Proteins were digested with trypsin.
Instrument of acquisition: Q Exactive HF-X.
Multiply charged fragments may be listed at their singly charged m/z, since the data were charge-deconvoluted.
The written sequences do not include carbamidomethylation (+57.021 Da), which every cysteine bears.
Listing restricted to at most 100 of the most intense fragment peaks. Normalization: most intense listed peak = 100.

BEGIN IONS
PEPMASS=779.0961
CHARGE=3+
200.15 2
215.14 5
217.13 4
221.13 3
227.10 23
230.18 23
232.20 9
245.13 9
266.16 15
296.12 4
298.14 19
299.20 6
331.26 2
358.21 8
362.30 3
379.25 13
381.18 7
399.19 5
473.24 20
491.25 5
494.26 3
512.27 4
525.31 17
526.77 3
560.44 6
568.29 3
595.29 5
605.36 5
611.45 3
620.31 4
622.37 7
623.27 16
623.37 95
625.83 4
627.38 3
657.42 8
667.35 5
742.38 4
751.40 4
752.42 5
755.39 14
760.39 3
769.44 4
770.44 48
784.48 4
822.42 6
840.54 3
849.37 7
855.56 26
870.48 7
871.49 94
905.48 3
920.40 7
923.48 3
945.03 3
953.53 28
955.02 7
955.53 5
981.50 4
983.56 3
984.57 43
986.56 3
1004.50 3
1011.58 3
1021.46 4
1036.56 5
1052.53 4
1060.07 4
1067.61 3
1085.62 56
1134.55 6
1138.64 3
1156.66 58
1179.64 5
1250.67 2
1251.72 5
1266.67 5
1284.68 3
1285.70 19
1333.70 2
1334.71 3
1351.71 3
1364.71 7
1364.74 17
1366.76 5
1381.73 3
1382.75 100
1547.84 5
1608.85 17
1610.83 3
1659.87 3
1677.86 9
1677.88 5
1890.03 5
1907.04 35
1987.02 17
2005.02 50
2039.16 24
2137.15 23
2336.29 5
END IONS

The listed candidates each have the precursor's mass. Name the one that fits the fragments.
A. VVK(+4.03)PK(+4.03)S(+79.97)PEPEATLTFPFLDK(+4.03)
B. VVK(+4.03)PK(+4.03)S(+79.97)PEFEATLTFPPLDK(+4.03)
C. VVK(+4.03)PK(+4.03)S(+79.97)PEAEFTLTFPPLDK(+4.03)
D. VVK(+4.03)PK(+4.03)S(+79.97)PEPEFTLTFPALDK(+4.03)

The answer is A.

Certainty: 99%
Assignments: 266.16 y2, 379.25 y3, 623.37 y5, 770.44 y6, 871.49 y7, 984.57 y8, 1085.62 y9, 1156.66 y10, 1285.70 y11, 1382.75 y12, 1608.85 y14, 2005.02 y17, 2137.15 y18, 331.26 b3, 560.44 b5, 953.53 b8, 1179.64 b10, 1250.67 b11, 625.83 b11²⁺, 1351.71 b12, 905.48 b16²⁺, 605.36 y5-H2O, 1067.61 y9-H2O, 1138.64 y10-H2O, 1364.74 y12-H2O, 1677.86 y15-H3PO4, 1907.04 y17-H3PO4, 1987.02 y17-H2O, 2039.16 y18-H3PO4, 1060.07 y18-H2O²⁺, 855.56 b8-H3PO4, 1333.70 b12-H2O, 627.38 b12-H3PO4²⁺, 667.35 b12-H2O²⁺, 1547.84 b14-H2O, 215.14 internal-TL, 217.13 internal-FP-CO, 227.10 internal-PE, 230.18 internal-K(+4.03)P, 232.20 internal-VK(+4.03), 245.13 internal-FP, 298.14 internal-PEA, 358.21 internal-PFL, 362.30 internal-K(+4.03)PK(+4.03), 399.19 internal-PEAT, 473.24 internal-PFLD, 512.27 internal-PEATL, 623.27 internal-PK(+4.03)S(+79.97)PE, 1334.71 b12-H2O M+1